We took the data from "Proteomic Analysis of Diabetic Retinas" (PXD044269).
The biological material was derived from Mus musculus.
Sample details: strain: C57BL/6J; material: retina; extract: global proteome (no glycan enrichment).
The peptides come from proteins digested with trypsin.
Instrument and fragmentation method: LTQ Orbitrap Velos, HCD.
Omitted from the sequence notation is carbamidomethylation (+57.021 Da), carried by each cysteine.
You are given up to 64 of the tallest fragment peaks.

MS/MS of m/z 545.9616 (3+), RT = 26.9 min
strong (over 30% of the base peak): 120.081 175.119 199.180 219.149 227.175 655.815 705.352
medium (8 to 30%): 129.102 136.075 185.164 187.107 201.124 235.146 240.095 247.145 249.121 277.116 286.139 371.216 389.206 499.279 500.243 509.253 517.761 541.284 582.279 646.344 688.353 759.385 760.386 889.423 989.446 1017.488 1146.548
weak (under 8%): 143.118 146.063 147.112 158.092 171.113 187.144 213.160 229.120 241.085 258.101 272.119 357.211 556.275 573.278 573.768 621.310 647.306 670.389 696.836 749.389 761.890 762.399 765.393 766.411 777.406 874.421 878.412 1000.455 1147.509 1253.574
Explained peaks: 175.119 y1, 777.406 y6, 389.206 y6^2, 517.761 y8^2, 582.279 y9^2, 655.815 y10^2, 705.352 y11^2, 761.890 y12^2, 227.175 b2, 158.092 y1-NH3, 371.216 y3-NH3, 499.279 y4-NH3, 646.344 y5-NH3, 760.386 y6-NH3, 889.423 y7-NH3, 1017.488 y8-NH3, 509.253 y8-NH3^2, 573.278 y9-H2O^2, 573.768 y9-NH3^2, 647.306 y10-NH3^2, 696.836 y11-NH3^2, 199.180 a2, 185.164 int IV-CO, 213.160 int IV, 219.149 int VF-CO, 247.145 int VF, 249.121 int FE-CO, 277.116 int FE, 120.081 Imm-F, 762.399 y12^2 isotope
Interpretation: LIVFEQENFQGRR
Confidence in the match: 0.90
Monoisotopic mass: 1634.8529 Da | Mass error: +6.2 ppm | Cleavages seen: 7 of 12 | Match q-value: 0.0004 | Stretches of unproven order: Q6-E7, N8-R12